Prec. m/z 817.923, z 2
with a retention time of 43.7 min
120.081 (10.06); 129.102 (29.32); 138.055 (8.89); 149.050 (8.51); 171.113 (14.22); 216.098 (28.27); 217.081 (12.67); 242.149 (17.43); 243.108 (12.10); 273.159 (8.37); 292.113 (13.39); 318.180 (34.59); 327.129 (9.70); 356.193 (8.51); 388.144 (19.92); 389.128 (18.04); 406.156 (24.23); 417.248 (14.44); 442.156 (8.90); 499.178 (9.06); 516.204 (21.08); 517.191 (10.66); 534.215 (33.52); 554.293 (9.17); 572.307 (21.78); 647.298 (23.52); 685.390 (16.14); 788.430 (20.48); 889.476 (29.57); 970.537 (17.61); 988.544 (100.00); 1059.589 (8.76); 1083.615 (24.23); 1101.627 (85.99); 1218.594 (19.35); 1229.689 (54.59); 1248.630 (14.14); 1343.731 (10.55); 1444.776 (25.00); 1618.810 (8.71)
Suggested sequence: VAFVKDQTVIQNTDG (very strong)
Mods: none | Molecular formula: C71H115N19O25 | Cleavages seen: 10 of 14 | Protein match: Serotransferrin (TF, Q29443) | Location: 556-570 | Organism: Bos taurus | Precursor neutral mass: 1633.831 Da
Assignments: 120.081 is Imm-F, 171.113 is b2, 216.098 is int(NT), 217.081 is int(TD), 242.149 is int(IQ), 243.108 is int(QN), 292.113 is y3, 318.180 is b3, 356.193 is int(IQN), 388.144 is y4-H2O, 389.128 is y4-NH3, 406.156 is y4, 417.248 is b4, 516.204 is y5-H2O, 517.191 is y5-NH3, 534.215 is y5, 647.298 is y6, 788.430 is b7, 889.476 is b8, 970.537 is b9-H2O, 988.544 is b9, 1083.615 is b10-H2O, 1101.627 is b10, 1218.594 is y11, 1229.689 is b11, 1343.731 is b12, 1444.776 is b13

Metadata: The analysed material came from Homo sapiens. Sample details: strain: C8166; material: T cell line cells; treatment: uninfected; extract: HLA class I-bound peptides (W6/32 immunoprecipitation). The peptides were analyzed without enzymatic digestion. Spectra from Orbitrap Fusion Lumos.